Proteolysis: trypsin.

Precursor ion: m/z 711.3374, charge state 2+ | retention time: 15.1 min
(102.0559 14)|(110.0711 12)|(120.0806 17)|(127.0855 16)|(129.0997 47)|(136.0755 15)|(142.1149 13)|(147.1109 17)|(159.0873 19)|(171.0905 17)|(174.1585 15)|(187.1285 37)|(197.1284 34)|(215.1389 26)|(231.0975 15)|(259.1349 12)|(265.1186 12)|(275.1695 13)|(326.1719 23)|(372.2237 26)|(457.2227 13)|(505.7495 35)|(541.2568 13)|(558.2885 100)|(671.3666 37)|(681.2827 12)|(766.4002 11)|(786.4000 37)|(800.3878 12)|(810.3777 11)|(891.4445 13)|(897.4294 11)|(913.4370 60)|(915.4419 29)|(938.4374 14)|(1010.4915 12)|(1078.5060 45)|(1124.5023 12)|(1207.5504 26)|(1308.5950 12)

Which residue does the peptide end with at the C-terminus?
K (lysine).

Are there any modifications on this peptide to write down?
Modifications to report: none.

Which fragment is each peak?
y1 (147.1109), y5 (558.2885), y6 (671.3666), y7 (786.4000), y8 (915.4419), y9 (1078.5060), y10 (1207.5504), y11 (1308.5950), b2 (215.1389), y5-NH3 (541.2568), y8-H2O (897.4294), b2-H2O (197.1284), b3-H2O (326.1719), int TE (231.0975), imm. E (102.0559), imm. Y (136.0755)

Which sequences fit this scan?
ITEYEDLPENAK (90%)

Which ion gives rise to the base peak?
The peak at m/z 558.2885 belongs to y5, i.e. the last 5 residues (PENAK), charge 1+.

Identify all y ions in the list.
y1, y5, y6, y7, y8, y9, y10 and y11.

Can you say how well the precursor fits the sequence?
The error is -8.4 ppm relative to the theoretical m/z of 711.3434.

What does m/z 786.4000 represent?
m/z: 786.4000 | Ion: y7 | Description: the last 7 residues (DLPENAK), charge 1+